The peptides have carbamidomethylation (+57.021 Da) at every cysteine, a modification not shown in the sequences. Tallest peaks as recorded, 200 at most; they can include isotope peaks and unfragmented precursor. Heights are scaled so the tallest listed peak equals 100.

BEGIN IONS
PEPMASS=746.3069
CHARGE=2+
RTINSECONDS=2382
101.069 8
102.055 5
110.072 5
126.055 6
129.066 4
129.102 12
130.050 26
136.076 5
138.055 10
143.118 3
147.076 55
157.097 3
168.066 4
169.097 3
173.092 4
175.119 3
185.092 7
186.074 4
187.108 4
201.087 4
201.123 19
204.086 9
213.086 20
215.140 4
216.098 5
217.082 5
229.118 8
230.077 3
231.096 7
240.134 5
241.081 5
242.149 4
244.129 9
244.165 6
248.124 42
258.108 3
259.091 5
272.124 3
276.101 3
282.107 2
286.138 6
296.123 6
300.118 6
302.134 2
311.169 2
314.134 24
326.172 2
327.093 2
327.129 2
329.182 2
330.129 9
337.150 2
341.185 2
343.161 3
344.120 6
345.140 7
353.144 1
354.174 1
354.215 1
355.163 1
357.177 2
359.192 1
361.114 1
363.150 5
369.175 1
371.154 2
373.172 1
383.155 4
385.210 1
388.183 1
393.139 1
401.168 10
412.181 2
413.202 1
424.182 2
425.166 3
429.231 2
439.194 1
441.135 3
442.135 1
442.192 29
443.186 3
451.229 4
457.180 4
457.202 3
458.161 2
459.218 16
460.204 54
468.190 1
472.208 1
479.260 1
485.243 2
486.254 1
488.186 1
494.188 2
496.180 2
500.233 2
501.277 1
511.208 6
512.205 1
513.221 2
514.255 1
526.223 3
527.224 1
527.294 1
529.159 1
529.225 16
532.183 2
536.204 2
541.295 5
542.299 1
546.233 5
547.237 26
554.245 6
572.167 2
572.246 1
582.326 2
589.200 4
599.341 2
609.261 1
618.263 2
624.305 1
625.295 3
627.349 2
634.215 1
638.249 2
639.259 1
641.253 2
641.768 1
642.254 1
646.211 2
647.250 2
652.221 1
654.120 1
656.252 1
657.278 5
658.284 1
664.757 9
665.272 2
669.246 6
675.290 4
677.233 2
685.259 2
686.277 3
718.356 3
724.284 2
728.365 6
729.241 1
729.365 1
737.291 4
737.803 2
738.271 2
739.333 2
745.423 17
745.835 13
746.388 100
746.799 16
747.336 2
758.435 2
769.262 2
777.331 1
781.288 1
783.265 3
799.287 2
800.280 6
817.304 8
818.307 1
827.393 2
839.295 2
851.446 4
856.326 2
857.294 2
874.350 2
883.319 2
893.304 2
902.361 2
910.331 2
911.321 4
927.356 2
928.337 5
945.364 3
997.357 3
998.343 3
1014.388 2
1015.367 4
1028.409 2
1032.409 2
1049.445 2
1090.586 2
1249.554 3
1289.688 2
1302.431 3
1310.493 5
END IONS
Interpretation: DLGGNDNMGASPDTQ (prob. 99%)
PTMs: none | Molecular formula: C57H90N18O27S | Mass error: +3.3 ppm | Share of listed intensity explained: 48% | Backbone bonds with an ion: 12 of 14 | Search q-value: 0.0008 | Residues whose order the peaks leave open: D1-L2, D6-N7
Ion assignments:
101.069 → Q immonium
129.066 → y1-H2O
130.050 → y1-NH3
147.076 → y1
157.097 → internal-SP-CO
185.092 → internal-SP
201.123 → a2
213.086 → internal-PD
216.098 → internal-GAS
217.082 → internal-DT
229.118 → b2
230.077 → internal-ND
231.096 → y2-NH3
248.124 → y2
282.107 → internal-SPD-H2O
286.138 → b3
296.123 → internal-PDT-H2O
300.118 → internal-SPD
314.134 → internal-PDT
343.161 → b4
344.120 → internal-NDN
345.140 → y3-H2O
361.114 → internal-DNM
363.150 → y3
371.154 → internal-ASPD
401.168 → internal-SPDT
439.194 → b5-H2O
442.192 → y4-H2O
457.202 → b5
460.204 → y4
529.225 → y5-H2O
547.237 → y5
618.263 → y6
657.278 → y7-H2O
658.284 → y7-H2O+i
669.246 → b7-NH3
675.290 → y7
686.277 → b7
737.291 → precursor-H2O^2
737.803 → precursor-NH3^2
800.280 → b8-NH3
817.304 → b8
818.307 → b8+i
856.326 → b9-H2O
857.294 → b9-NH3
874.350 → b9
902.361 → y9-H2O
927.356 → b10-H2O
928.337 → b10-NH3
945.364 → b10
1014.388 → b11-H2O
1015.367 → b11-NH3
1032.409 → b11

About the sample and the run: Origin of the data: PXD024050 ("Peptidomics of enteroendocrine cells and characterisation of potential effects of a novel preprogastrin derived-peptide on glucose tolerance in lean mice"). Material from Mus musculus was analysed. The peptides were not produced by a protease digestion step. The instrument was Q Exactive.